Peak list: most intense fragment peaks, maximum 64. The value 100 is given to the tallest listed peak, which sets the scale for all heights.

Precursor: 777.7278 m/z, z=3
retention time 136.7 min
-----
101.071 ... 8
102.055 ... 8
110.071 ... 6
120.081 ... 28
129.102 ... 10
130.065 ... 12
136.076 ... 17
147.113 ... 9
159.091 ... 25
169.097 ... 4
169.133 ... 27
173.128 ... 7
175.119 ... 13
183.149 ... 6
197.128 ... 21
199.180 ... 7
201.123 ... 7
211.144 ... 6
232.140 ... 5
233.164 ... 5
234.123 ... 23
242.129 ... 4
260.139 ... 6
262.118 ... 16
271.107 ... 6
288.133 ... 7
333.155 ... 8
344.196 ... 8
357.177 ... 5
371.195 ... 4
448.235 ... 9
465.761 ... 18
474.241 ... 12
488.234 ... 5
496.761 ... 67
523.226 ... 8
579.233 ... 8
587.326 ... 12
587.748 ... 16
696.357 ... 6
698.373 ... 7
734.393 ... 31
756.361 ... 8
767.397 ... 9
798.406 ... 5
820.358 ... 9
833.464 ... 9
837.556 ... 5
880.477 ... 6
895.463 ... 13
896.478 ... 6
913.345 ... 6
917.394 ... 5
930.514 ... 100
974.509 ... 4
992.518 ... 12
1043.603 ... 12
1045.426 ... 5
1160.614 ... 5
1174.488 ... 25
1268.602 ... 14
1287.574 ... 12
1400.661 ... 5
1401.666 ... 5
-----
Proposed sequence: NFAADHFNQEILPVFLNANR isolated at M+1
Probability: 0.90
Modifications: none; Elemental formula: C106H156N30O30; Bonds covered: 12 of 19; Precursor neutral mass: 2330.162 Da (M+1 peak)
Fragment assignments: immonium Q 101.071; immonium E 102.055; immonium H 110.071; immonium F 120.081; internal PV-CO 169.133; y1 175.119; internal LP-CO 183.149; internal PV 197.128; internal LP 211.144; a2 234.123; b2 262.118; b3 333.155; internal PVF 344.196; internal QEI 371.195; y8++ 465.761; y4 474.241; b9++ 523.226; b10-NH3++ 579.233; y5 587.326; b10++ 587.748; y6 734.393; y7 833.464; b8 917.394; y8 930.514; y9 1043.603; b10 1174.488; b11 1287.574; b12 1400.661; b12 iso1 1401.666

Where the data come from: Sample: Homo sapiens. Digestion of the proteins employed trypsin. Fragmentation = HCD.